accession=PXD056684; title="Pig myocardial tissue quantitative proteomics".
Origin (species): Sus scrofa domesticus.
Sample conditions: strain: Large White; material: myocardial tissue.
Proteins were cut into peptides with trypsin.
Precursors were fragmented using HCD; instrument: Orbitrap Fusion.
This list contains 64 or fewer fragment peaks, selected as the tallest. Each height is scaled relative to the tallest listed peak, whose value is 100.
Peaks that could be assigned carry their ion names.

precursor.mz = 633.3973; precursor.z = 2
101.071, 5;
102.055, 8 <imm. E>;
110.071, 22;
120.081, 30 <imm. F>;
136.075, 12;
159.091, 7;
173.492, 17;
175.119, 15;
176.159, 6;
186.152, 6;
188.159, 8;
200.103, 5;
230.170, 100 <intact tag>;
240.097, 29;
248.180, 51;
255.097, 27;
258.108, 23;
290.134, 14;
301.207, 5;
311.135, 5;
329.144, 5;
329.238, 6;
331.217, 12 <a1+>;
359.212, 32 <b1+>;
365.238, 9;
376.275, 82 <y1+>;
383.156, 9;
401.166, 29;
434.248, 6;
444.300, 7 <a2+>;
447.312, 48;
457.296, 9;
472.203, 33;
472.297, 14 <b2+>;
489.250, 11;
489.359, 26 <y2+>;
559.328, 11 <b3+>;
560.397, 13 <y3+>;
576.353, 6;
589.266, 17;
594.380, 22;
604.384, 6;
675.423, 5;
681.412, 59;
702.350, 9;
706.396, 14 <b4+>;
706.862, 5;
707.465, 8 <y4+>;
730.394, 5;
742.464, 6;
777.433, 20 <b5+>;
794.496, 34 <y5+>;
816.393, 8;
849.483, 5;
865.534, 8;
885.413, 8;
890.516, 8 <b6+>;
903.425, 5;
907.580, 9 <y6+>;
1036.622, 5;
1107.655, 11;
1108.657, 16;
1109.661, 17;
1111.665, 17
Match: (+229.16)-EISFAIK(+229.16) (high)
Formula: C54[13C]8H102N10[15N]2O15; Monoisotopic mass: 1264.7797 Da; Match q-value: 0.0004; Observed mass: 1264.780 Da; Order taken from the database: none